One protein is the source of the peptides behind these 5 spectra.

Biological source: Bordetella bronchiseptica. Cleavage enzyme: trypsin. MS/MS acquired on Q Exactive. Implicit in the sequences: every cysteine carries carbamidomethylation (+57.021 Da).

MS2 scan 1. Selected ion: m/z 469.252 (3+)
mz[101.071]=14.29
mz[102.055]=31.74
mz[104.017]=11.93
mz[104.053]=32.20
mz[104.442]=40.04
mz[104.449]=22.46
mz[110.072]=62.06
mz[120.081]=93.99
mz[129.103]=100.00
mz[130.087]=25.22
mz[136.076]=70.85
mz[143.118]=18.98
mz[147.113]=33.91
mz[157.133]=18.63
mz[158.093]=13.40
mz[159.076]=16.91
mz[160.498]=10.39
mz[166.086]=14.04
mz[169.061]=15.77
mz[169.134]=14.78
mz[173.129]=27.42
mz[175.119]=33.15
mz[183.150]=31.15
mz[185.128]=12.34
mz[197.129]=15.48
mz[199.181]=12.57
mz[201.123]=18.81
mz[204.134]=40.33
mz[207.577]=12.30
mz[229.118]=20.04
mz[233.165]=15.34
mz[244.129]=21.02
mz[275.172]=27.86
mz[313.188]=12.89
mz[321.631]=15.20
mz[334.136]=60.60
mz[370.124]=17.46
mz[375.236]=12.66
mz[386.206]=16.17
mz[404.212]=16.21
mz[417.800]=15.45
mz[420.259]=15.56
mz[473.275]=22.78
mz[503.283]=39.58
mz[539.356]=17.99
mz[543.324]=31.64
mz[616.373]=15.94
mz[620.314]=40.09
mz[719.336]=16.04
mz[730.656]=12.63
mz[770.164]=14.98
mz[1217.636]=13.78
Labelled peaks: 147.113: y1, 204.134: y2, 275.172: y3, 404.212: y4, 503.283: y5, 616.373: y6, 473.275: b5, 719.336: b7, 129.103: y1-H2O, 130.087: y1-NH3, 386.206: y4-H2O, 244.129: GSV internal, 102.055: Imm-E, 104.053: Imm-M
Candidate peptides:
  TKGSVMDALVEAGK 0.99

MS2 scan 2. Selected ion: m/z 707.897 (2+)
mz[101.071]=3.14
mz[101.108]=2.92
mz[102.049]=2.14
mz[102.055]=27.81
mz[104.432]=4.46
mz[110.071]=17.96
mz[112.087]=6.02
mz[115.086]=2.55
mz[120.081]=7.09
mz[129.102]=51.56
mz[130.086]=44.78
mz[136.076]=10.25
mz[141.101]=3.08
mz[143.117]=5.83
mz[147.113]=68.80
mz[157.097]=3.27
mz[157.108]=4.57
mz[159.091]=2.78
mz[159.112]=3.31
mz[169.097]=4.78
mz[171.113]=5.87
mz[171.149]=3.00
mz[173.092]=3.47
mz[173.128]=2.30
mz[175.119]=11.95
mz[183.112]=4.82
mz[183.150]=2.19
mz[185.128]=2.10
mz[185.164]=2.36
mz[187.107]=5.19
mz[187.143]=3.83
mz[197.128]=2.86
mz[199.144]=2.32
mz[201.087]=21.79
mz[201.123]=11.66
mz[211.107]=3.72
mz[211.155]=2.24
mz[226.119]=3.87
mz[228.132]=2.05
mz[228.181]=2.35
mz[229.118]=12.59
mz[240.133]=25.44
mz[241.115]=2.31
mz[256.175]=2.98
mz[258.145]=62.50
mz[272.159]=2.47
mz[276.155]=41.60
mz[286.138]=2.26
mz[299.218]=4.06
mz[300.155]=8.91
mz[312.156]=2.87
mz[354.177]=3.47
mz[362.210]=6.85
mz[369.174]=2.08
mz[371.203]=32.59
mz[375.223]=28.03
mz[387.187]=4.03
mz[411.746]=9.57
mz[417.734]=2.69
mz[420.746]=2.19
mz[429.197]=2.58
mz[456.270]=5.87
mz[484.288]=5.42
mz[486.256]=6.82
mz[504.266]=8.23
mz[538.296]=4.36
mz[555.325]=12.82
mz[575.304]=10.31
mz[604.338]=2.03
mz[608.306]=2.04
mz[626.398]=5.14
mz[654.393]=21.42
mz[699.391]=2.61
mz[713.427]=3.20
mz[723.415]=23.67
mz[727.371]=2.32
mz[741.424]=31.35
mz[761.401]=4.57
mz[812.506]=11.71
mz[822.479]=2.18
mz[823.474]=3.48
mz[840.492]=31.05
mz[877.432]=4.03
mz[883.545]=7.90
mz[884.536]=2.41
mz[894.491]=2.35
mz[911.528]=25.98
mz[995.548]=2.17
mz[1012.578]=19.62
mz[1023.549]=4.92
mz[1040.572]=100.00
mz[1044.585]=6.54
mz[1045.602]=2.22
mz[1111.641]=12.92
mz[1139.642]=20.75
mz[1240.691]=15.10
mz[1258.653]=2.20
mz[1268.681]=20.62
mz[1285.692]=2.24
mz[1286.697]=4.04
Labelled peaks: 147.113: y1, 276.155: y2, 375.223: y3, 504.266: y4, 575.304: y5, 761.401: y7, 1044.585: y10, 256.175: b2, 371.203: b3, 484.288: b4, 555.325: b5, 654.393: b6, 741.424: b7, 840.492: b8, 420.746: b8^2+, 911.528: b9, 456.270: b9^2+, 1040.572: b10, 1139.642: b11, 1268.681: b12, 129.102: y1-H2O, 130.086: y1-NH3, 258.145: y2-H2O, 486.256: y4-H2O, 354.177: b3-NH3, 538.296: b5-NH3, 723.415: b7-H2O, 362.210: b7-H2O^2+, 822.479: b8-H2O, 411.746: b8-H2O^2+, 1023.549: b10-NH3, 228.181: a2, 626.398: a6, 713.427: a7, 1012.578: a10, 1111.641: a11, 1240.691: a12, 699.391: precursor-NH3^2+, 143.117: AV-CO internal, 159.112: VS-CO internal, 169.097: VS-H2O internal, 171.113: AV internal, 173.092: AE-CO internal, 185.128: LA internal, 187.107: VS internal, 201.087: AE internal, 201.123: DL-CO internal, 229.118: DL internal, 300.155: DLA internal, 387.187: SVAE internal, 429.197: AEVE internal, 101.108: Imm-K, 102.055: Imm-E, 112.087: Imm-R-NH3
Candidate peptides:
  RVDLAVSVAEVEK 0.99

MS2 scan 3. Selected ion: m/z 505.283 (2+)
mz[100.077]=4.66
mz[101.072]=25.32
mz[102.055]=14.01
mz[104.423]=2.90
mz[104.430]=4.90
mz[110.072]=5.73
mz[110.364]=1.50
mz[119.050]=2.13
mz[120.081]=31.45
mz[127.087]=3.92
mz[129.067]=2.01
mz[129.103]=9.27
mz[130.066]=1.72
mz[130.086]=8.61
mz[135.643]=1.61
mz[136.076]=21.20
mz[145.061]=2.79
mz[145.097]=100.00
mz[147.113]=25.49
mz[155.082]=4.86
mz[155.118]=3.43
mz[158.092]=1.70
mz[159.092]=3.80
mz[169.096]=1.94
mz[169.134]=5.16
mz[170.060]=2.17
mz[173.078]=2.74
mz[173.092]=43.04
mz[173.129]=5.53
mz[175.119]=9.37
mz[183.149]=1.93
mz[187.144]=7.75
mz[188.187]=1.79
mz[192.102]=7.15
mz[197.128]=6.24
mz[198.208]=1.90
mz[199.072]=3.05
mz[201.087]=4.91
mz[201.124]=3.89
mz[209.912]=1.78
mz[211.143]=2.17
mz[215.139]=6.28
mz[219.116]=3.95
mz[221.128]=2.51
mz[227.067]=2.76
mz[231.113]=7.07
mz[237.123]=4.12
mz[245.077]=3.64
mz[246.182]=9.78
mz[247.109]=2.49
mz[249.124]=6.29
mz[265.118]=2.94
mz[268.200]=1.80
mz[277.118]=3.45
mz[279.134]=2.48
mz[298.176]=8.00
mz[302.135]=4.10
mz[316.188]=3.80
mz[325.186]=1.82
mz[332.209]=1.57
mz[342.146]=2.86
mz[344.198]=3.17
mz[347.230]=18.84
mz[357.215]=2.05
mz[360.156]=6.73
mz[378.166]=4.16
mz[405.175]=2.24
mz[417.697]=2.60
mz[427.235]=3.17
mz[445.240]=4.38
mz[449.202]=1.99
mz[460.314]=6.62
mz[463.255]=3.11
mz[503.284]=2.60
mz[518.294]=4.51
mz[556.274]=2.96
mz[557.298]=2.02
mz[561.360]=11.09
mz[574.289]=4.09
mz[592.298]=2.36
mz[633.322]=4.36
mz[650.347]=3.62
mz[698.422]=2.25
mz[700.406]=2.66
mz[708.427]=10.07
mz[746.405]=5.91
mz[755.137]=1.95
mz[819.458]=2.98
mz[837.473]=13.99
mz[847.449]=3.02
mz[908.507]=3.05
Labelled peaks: 147.113: y1, 246.182: y2, 347.230: y3, 460.314: y4, 561.360: y5, 708.427: y6, 837.473: y7, 908.507: y8, 173.092: b2, 302.135: b3, 449.202: b4, 129.103: y1-H2O, 130.086: y1-NH3, 819.458: y7-H2O, 155.082: b2-H2O, 145.097: a2, 173.129: TV-CO internal, 187.144: TI-CO internal, 197.128: TI-H2O internal, 201.087: AE internal, 201.124: TV internal, 215.139: TI internal, 221.128: FT-CO internal, 231.113: FT-H2O internal, 249.124: FT internal, 277.118: EF internal, 298.176: TIT-H2O internal, 316.188: TIT internal, 360.156: EFT-H2O internal, 378.166: EFT internal, 463.255: FTIT internal, 102.055: Imm-E, 120.081: Imm-F
Candidate peptides:
  TAEFTITVK 0.99

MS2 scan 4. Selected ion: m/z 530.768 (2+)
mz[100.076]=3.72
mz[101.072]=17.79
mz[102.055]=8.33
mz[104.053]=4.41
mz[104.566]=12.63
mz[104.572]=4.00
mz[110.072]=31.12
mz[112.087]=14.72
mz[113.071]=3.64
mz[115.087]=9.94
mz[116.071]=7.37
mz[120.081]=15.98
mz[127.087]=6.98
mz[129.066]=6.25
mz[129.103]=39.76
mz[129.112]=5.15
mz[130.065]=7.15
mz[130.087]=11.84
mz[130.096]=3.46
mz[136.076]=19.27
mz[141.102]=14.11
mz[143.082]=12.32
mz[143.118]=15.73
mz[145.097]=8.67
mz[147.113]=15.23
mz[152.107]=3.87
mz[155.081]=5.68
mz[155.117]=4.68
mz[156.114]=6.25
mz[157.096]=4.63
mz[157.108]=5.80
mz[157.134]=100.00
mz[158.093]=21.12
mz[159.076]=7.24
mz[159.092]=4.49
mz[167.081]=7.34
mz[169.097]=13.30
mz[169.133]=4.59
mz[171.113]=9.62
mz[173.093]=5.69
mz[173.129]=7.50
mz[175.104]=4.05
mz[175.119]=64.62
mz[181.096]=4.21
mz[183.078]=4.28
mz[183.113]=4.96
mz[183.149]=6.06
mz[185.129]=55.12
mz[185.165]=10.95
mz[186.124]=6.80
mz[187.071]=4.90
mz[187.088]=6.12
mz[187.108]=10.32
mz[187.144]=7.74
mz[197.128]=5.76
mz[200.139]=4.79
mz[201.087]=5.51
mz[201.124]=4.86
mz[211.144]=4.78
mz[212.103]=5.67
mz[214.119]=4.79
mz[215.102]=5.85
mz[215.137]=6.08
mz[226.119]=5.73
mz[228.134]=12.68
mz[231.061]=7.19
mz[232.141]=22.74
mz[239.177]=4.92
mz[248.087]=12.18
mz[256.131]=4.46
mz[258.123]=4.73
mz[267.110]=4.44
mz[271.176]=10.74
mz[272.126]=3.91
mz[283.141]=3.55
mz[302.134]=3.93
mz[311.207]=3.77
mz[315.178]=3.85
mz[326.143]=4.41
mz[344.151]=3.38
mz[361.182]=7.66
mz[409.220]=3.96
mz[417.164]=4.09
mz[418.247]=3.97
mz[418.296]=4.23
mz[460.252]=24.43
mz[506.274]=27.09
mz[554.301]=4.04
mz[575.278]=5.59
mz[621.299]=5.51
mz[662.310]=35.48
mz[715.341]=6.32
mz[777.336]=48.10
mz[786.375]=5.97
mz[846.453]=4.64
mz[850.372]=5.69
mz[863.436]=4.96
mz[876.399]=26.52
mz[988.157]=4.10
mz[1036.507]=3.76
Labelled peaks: 175.119: y1, 232.141: y2, 361.182: y3, 460.252: y4, 575.278: y5, 662.310: y6, 777.336: y7, 876.399: y8, 185.129: b2, 157.108: y1-H2O, 158.093: y1-NH3, 344.151: y3-NH3, 157.134: a2, 302.134: VDS internal, 417.164: VDSD internal, 102.055: Imm-E, 112.087: Imm-R-NH3, 129.112: Imm-R
Candidate peptides:
  ALVDSDVEGR 0.99

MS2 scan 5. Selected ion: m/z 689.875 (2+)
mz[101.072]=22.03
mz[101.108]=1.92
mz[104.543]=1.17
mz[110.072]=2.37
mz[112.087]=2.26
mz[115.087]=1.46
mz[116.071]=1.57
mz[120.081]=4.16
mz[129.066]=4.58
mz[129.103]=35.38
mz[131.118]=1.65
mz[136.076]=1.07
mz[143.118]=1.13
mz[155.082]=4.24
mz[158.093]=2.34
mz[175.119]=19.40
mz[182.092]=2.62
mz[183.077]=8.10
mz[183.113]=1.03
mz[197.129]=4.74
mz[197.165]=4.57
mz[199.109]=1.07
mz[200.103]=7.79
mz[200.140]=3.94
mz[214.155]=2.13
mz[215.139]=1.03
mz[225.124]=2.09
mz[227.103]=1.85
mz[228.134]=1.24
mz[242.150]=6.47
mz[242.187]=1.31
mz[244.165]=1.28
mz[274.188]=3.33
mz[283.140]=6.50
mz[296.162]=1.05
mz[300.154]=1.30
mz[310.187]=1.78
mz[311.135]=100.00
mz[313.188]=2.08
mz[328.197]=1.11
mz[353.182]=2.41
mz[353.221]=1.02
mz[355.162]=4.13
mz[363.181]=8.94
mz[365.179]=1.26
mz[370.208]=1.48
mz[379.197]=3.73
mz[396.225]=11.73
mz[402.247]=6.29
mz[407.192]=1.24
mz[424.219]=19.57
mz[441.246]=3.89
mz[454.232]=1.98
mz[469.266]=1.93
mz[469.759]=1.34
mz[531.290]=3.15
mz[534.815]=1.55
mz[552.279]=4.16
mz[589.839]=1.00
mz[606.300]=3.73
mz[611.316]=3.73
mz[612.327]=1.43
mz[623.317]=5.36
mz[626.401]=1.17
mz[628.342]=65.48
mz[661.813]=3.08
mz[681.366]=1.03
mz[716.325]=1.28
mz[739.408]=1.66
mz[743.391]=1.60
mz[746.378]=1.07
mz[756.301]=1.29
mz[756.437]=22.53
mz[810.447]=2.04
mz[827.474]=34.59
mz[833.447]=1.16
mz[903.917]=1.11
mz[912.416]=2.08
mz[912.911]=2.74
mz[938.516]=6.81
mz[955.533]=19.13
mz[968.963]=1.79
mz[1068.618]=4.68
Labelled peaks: 175.119: y1, 274.188: y2, 402.247: y3, 531.290: y4, 628.342: y5, 756.437: y6, 827.474: y7, 955.533: y8, 1068.618: y9, 534.815: y9^2+, 183.077: b2, 311.135: b3, 424.219: b4, 552.279: b5, 623.317: b6, 158.093: y1-NH3, 611.316: y5-NH3, 739.408: y6-NH3, 370.208: y6-NH3^2+, 810.447: y7-NH3, 938.516: y8-NH3, 469.266: y8-H2O^2+, 469.759: y8-NH3^2+, 589.839: y10-H2O^2+, 407.192: b4-NH3, 155.082: a2, 283.140: a3, 396.225: a4, 681.366: precursor-NH3^2+, 199.109: PE-CO internal, 200.103: AQ internal, 200.140: AK internal, 214.155: QL-CO internal, 227.103: PE internal, 228.134: QV internal, 242.150: QL internal, 313.188: AQL internal, 328.197: QAK internal, 355.162: PEQ internal, 441.246: AQLQ internal, 454.232: PEQV internal, 101.072: Imm-Q, 101.108: Imm-K, 112.087: Imm-R-NH3
Candidate peptides:
  (-17.03)-QAQLQAKPEQVR 0.99

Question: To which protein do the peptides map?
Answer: Trigger factor (tig, Q7WK84).

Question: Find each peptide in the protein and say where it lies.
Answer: RVDLAVSVAEVEK (14-26), TAEFTITVK (232-240), TKGSVMDALVEAGK (288-301), ALVDSDVEGR (307-316), QAQLQAKPEQVR (362-373).

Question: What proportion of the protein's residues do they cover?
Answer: That is 58 of 436 residues, so 13%.